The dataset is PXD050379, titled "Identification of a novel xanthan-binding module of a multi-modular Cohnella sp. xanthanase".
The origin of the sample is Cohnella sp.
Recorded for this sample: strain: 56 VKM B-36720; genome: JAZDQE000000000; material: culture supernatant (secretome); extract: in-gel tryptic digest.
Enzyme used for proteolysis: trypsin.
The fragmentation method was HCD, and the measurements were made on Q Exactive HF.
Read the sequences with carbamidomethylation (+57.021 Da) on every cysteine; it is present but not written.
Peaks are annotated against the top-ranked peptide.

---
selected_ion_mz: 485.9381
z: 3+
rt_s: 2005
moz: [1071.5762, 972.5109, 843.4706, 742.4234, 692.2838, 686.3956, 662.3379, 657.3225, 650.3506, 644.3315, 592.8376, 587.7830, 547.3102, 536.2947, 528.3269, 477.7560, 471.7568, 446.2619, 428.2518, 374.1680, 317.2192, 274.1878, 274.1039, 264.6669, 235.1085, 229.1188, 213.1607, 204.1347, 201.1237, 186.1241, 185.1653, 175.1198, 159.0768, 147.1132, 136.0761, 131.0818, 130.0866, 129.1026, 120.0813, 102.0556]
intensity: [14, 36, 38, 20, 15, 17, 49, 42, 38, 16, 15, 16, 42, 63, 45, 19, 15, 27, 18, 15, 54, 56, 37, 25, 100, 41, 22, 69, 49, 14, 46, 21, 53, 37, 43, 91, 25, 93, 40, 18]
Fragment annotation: imm(E) 102.0556; y1 175.1198; y4^2 264.6669; y4 528.3269; b5 657.3225; y6 686.3956
Suggested sequence: [+42.0106]-RIETDLSAPQKR, 25%
Measured neutral mass: 1454.792 Da